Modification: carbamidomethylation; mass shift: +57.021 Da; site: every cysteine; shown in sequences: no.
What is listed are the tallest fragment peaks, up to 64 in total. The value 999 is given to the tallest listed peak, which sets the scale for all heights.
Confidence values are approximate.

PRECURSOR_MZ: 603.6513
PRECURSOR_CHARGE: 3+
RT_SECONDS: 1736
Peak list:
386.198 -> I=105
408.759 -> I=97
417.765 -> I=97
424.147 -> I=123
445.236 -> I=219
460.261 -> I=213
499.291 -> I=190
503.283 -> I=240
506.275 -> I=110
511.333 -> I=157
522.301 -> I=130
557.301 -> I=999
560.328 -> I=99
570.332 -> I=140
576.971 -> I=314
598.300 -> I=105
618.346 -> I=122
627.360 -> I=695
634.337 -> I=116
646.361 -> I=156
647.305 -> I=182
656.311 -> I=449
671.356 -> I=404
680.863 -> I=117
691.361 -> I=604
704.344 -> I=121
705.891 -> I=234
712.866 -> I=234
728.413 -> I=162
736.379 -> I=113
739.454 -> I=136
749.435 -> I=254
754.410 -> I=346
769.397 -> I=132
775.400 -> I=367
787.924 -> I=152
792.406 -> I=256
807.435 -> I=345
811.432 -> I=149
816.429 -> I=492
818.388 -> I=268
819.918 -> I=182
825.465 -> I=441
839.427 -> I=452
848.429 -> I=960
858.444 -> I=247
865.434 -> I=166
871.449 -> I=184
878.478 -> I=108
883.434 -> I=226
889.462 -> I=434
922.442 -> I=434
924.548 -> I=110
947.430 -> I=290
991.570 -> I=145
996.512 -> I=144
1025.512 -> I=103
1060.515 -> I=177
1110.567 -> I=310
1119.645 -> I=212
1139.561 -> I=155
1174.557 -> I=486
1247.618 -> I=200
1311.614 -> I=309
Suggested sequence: IGTIIHNIEM(ox)NPGQGAK
Posterior probability: 0.99
Competing matches: none
PTMs: oxidation on M10
Formula: C77H129N23O25S
Explained intensity: 45%
Backbone bonds with an ion: 10 of 16
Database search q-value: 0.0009
Residues whose order the peaks leave open: P12-K17
Peak identities: 557.301 y6, 848.429 y16++, 816.429 y16-CH4SO++, 1174.557 y11, 839.427 y16-H2O++, 656.311 y12++, 671.356 y7, 1110.567 y11-CH4SO, 1311.614 y12, 947.430 y9, 818.388 y8, 749.435 b7, 883.434 y9-CH4SO, 1247.618 y12-CH4SO, 819.918 y15++, 647.305 y12-H2O++, 1060.515 y10, 787.924 y15-CH4SO++, 991.570 b9, 996.512 y10-CH4SO, 769.397 y14++, 704.344 y13-NH3++

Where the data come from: The sample was prepared from Arabidopsis thaliana. Conditions of this sample: strain: Col-0; time: 2.5 weeks growth; medium: soil, 16 hour photoperiod. Digestion: trypsin. MS used: Q Exactive.